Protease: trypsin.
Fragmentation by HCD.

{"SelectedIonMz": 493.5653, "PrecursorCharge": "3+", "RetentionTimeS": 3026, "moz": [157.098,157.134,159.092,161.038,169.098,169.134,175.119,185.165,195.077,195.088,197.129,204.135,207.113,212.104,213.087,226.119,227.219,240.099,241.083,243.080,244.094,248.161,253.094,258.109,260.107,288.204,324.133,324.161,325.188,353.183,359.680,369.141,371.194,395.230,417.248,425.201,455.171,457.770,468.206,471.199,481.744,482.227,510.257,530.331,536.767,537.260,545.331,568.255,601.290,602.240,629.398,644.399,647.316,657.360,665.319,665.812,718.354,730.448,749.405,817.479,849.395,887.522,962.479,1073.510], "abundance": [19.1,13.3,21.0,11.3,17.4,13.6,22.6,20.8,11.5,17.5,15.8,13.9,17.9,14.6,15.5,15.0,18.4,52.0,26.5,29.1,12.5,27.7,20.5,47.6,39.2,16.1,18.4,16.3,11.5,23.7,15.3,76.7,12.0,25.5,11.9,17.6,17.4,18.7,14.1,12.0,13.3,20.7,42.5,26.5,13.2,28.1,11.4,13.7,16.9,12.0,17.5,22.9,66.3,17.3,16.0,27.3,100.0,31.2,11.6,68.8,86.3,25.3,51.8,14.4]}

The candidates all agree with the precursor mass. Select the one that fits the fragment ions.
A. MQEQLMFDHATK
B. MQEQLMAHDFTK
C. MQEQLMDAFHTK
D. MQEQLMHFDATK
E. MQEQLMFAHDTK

MQEQLMAHDFTK, labeled B. b and y ions that find a matching peak: 8 for A, 12 for B, 8 for C, 8 for D and 8 for E.

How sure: confident
Peak identities: 718.354 -> y6; 849.395 -> y7; 647.316 -> y5; 240.099 -> internal QE-H2O; 962.479 -> y8; 258.109 -> internal QE; 510.257 -> y4; 260.107 -> b2; 243.080 -> b2-NH3; 537.260 -> y9-NH3 2+; 248.161 -> y2; 665.812 -> y11-NH3 2+; 395.230 -> y3; 353.183 -> internal EQL-H2O; 253.094 -> internal HD; 324.133 -> internal AHD; 425.201 -> y7 2+; 455.171 -> internal MAHD; 601.290 -> y10-H2O 2+; 324.161 -> y5 2+; 665.319 -> y11-H2O 2+; 359.680 -> y6 2+; 1073.510 -> y9-NH3; 481.744 -> y8 2+; 536.767 -> y9-H2O 2+; 371.194 -> internal EQL; 471.199 -> internal AHDF